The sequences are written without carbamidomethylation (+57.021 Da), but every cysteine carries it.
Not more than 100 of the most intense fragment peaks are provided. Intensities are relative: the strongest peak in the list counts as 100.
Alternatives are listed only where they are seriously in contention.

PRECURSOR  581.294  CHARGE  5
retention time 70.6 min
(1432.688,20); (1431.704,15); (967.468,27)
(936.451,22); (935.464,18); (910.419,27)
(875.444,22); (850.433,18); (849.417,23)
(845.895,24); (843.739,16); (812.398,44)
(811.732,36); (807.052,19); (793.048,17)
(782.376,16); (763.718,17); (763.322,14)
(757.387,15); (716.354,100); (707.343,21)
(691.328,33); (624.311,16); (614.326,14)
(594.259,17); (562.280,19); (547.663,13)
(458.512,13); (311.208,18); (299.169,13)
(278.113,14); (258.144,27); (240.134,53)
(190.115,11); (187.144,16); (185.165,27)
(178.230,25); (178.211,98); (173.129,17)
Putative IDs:
- VGTVIGSNK(+114.04)LEQMPSKEDAIEHFMK [0.90]
PTMs: a diglycine remnant of ubiquitin on K9
Elemental formula: C125H204N34O41S2
Theoretical neutral mass: 2901.4365 Da
Matched intensity: 44%
Bond coverage: 11 of 24
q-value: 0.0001
Organism: Homo sapiens
Stretches of unproven order: V1-T3, G6-S7, N8-L10, Q12-M13, P14-S15, K16-D18, A19-I20, H22-K25
Matched peaks:
- 240.13: b3-H2O
- 258.14: b3
- 562.28: y4
- 624.31: y10²⁺
- 691.33: y5
- 707.34: y12-H2O²⁺
- 716.35: y12²⁺
- 763.72: y18³⁺
- 811.73: y20³⁺
- 845.90: y14²⁺
- 849.42: y21³⁺
- 875.44: y7
- 910.42: y15²⁺
- 1431.70: y12

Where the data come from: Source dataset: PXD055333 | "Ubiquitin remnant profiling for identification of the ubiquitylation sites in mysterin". The sample was sourced from Homo sapiens. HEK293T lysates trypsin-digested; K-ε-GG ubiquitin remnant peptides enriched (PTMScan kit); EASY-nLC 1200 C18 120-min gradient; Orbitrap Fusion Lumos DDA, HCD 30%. The peptides result from digestion with trypsin. MS instrument: Orbitrap Fusion Lumos | fragmentation: HCD.